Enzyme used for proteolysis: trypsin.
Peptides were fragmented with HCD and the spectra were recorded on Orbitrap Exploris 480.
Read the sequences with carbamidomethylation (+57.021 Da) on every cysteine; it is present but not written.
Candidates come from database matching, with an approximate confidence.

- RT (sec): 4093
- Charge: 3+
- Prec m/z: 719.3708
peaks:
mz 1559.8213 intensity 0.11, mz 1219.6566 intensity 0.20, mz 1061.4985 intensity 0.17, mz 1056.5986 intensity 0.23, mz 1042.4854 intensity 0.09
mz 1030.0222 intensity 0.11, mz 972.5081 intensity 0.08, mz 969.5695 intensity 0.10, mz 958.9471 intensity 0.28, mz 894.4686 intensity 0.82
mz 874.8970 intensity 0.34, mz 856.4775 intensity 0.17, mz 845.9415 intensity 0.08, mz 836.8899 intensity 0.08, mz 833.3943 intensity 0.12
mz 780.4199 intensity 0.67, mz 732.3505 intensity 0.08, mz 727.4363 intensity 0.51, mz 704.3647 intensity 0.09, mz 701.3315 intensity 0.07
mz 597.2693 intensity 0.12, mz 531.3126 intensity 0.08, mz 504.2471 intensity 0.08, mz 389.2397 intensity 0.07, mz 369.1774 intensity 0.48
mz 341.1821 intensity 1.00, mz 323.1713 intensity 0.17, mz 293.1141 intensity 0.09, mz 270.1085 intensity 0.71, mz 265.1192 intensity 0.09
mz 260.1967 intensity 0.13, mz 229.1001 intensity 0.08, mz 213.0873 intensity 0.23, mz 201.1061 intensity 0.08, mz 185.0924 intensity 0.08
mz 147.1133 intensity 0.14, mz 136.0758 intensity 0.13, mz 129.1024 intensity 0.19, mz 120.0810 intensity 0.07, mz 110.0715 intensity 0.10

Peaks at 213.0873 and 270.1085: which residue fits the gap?
Spacing 57.0212 -> glycine (G), residue mass 57.0215.

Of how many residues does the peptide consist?
It contains 20 residues.

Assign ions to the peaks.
[(147.1133, "y1+"), (260.1967, "y2+"), (389.2397, "y3+"), (531.3126, "y5+"), (727.4363, "y7+"), (856.4775, "y8+"), (969.5695, "y9+"), (1056.5986, "y10+"), (1219.6566, "y11+"), (1559.8213, "y14+"), (780.4199, "y14++"), (845.9415, "y15++"), (894.4686, "y16++"), (972.5081, "y18++"), (1030.0222, "y19++"), (213.0873, "b2+"), (270.1085, "b3+"), (369.1774, "b4+"), (597.2693, "b6+"), (129.1024, "y1-H2O+"), (185.0924, "a2+"), (341.1821, "a4+"), (201.1061, "internal-PM-CO"), (229.1001, "internal-PM"), (504.2471, "internal-PDKY"), (704.3647, "internal-PDKYSL"), (136.0758, "imm. Y")]

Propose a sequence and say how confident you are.
PDGVPMPDKYSLEPVAAELK [99%]

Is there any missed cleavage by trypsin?
missed=1; after K9.